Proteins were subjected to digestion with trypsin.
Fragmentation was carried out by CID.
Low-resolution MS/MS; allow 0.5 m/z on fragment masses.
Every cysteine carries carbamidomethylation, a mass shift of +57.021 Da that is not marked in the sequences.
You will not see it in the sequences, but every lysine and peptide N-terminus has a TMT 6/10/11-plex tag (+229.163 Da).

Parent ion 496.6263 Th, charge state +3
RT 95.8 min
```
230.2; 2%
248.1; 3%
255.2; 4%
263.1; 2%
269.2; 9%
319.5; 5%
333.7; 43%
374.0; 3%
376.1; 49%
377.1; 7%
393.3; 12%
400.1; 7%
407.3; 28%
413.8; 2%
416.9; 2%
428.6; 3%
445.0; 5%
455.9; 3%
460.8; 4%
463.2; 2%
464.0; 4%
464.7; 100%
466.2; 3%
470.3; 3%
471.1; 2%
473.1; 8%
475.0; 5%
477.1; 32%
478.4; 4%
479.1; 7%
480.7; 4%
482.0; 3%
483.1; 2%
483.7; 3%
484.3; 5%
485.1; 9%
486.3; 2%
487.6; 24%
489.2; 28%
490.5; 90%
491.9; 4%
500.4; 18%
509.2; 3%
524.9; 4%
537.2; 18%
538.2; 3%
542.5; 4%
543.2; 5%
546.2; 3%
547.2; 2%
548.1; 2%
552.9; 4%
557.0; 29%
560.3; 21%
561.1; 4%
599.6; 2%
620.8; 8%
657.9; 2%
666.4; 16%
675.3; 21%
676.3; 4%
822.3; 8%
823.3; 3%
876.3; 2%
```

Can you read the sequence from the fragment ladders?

For precursor m/z 496.6263 and charge 3+: neutral mass 1486.857 Da.

y ladder, starting at 19.018 for water plus a proton, read from the C-terminus:
y1 376.1: +357.1 = K(+229.16)
y2 489.2: +113.1 = L/I
y3 560.3: +71.1 = A
y4 675.3: +115.0 = D
y5 822.3: +147.0 = F
Delta (MH+ - last y): 665.6 = an unread stretch

With a proton (1.007) as the starting point, the b ladder from the N-terminus reads:
b2 400.1: +399.1 = a gap that could be A + V, or G + L/I, after taking off the terminal +229.16
b3 537.2: +137.1 = H

Between the cleavages of b 537.2 and y 822.3, by the precursor mass: 129.4 = E

What the steps support is <gap 399.1>HEFDALK; they leave the rest open. Each L may be isoleucine.

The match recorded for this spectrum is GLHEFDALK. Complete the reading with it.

399.1: (tmt)-GL, 399.268 by calculation
Total: 1486.855 Da calculated, 1486.857 Da from the precursor.

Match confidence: near certain, 99%
Fragment annotation: 464.7 -> b6++, 490.5 -> prec-H2O+++, 376.1 -> y1, 333.7 -> b4++, 557.0 -> b8++, 407.3 -> b5++, 489.2 -> y2, 675.3 -> y4, 560.3 -> y3, 500.4 -> b7++, 537.2 -> b3, 269.2 -> b3++, 822.3 -> y5, 400.1 -> b2, 377.1 -> y1 M+1, 676.3 -> y4 M+1, 561.1 -> y3 M+1, 538.2 -> b3 M+1, 823.3 -> y5 M+1, 509.2 -> a3